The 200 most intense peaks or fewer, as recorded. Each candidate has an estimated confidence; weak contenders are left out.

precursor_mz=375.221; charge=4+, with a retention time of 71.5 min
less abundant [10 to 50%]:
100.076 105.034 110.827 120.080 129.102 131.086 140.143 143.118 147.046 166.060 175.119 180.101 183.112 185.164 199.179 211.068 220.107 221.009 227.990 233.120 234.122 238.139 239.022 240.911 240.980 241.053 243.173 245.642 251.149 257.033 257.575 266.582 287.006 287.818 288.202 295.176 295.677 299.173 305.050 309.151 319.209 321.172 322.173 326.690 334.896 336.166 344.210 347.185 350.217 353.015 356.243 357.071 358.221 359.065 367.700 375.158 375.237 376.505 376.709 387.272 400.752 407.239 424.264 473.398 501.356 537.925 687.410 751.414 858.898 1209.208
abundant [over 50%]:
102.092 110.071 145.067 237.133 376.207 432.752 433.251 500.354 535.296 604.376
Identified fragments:
m/z 604.376: y5+
m/z 751.414: y6+
m/z 432.752: y7++
m/z 237.133: b2+
m/z 350.217: b3+
m/z 407.239: b4+
m/z 535.296: b5+
m/z 129.102: y1-H2O+
m/z 687.410: y6-CH4SO+
m/z 400.752: y7-CH4SO++
m/z 299.173: int(IGQ)
m/z 110.071: imm H
m/z 238.139: b2+ isotope
m/z 433.251: y7++ isotope
Candidates, best first: {"VHIGQVIM(ox)SIRTK": "almost certain"}
Modified residues: oxidation on M8
Molecular formula: C65H116N20O18S
Calculated mass: 1496.8497 Da
Intensity explained: 28%

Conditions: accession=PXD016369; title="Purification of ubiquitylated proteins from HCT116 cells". Derived from Homo sapiens. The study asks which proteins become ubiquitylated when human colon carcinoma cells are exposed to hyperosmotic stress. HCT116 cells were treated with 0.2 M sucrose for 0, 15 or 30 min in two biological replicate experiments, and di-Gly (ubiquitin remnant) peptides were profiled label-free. The sample: strain: HCT116; material: cells; health: colon carcinoma; treatment: untreated; dose: 0 M; time: 0 min; extract: di-Gly peptide enrichment of TUBE-captured ubiquitylated proteins. Digestion protease: trypsin. The experiment used Q Exactive as its mass spectrometer.